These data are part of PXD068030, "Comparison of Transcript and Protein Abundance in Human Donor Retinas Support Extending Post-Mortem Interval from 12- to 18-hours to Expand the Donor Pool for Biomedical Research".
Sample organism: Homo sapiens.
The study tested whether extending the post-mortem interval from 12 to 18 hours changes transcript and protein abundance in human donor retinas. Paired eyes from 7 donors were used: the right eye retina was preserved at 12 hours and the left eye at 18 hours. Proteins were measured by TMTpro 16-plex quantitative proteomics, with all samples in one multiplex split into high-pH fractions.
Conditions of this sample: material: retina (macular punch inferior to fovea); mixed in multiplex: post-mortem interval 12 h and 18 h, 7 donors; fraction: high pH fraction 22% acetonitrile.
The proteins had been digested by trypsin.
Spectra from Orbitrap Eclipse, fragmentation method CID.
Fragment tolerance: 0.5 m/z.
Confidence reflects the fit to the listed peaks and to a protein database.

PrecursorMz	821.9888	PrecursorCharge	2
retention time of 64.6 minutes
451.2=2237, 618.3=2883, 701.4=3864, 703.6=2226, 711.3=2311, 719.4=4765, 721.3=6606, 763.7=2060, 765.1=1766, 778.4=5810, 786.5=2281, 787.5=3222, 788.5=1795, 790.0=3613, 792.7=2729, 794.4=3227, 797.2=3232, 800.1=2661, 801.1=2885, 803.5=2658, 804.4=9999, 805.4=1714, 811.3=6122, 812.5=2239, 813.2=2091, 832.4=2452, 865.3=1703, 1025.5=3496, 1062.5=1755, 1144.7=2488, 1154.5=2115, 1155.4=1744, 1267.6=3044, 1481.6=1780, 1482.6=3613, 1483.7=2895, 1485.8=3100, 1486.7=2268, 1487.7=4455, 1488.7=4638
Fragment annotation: 811.3 is y7, 1025.5 is y9 +TI, 1154.5 is y10 +E, 1267.6 is y11 +L, 618.3 is b3 +(+304.21)-ALE, 719.4 is b4 +T, 832.4 is b5 +I, 794.4 is y7-NH3, 701.4 is b4-H2O, 804.4 is a5, 813.2 is p-H2O++, 1155.4 is y10 13C
Peptide: (+304.21)-ALETIPITPVER [0.90]
Modifications: a TMTpro tag on the N-terminus
Theoretical neutral mass: 1641.9626 Da
Precursor error: +0.3 ppm
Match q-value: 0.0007
Protein's organism: Homo sapiens
Precursor neutral mass: 1641.963 Da
Residues whose order the peaks leave open: P6-R12